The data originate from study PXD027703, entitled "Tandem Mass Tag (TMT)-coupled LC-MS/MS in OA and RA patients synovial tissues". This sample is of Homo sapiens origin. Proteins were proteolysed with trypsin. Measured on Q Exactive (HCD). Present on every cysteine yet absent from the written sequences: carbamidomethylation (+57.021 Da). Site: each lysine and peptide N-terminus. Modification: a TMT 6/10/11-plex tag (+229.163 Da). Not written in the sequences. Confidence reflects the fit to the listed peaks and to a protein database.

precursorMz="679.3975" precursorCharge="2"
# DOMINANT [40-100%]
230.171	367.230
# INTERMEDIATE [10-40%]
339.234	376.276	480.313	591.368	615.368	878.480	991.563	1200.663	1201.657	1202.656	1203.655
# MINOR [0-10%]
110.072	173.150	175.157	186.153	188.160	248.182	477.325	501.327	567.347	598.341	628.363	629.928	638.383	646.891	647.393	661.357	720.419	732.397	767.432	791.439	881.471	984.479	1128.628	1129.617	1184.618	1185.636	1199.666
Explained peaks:
- imm(H), 110.07
- intact tag, 230.17
- a1, 339.23
- b1, 367.23
- y1, 376.28
- y2, 477.33
- b2, 480.31
- b3, 567.35
- y3, 591.37
- b4, 638.38
- b5, 767.43
- y5, 791.44
- y6, 878.48
- b6, 881.47
- y7, 991.56
Peptide: HISAENTK (0.99)
Mods: only the fixed ones | Chemical formula: C53[13C]8H102N14[15N]2O18 | Bond coverage: 7 of 7 | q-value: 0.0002 | Protein: Endothelial protein C receptor (PROCR, Q9UNN8) | Protein positions: 193-200 | Protein's organism: Homo sapiens | Neutral mass: 1356.780 Da | Residues whose order the peaks leave open: none